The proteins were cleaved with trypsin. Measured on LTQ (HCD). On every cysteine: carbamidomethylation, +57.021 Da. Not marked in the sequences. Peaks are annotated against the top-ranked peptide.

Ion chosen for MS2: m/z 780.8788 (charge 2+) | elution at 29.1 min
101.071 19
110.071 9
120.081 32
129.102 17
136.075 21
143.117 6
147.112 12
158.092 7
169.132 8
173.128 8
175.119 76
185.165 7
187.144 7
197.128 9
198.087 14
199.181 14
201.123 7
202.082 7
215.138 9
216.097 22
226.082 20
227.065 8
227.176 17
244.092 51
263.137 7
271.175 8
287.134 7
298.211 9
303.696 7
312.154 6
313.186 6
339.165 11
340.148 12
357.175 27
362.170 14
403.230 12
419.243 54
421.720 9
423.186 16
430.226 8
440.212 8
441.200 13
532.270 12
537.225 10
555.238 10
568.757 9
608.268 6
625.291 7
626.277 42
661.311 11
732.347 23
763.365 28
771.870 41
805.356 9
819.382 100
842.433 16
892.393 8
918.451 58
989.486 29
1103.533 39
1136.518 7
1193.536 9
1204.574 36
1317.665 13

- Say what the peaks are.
  - 175.119: y1 +R
- 403.230: y3 +LD
- 532.270: y4 +E
- 661.311: y5 +E
- 732.347: y6 +A
- 819.382: y7 +S
- 918.451: y8 +V
- 989.486: y9 +A
- 1103.533: y10 +N
- 1204.574: y11 +T
- 1317.665: y12 +L
- 244.092: b2 +QD
- 357.175: b3 +L
- 158.092: y1-NH3
- 226.082: b2-H2O
- 227.065: b2-NH3
- 339.165: b3-H2O
- 340.148: b3-NH3
- 440.212: b4-H2O
- 441.200: b4-NH3
- 555.238: b5-NH3
- 625.291: b6-H2O
- 626.277: b6-NH3
- 101.071: a1
- 216.097: a2
- 771.870: precursor-H2O^2
- 187.144: internal-LT-CO
- 197.128: internal-LT-H2O
- 215.138: internal-LT
- 287.134: internal-TNA

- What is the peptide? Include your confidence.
  QDLTNAVSAEELDR - high

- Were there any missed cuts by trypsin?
  Zero.

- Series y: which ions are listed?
  y1, y3, y4, y5, y6, y7, y8, y9, y10, y11 and y12.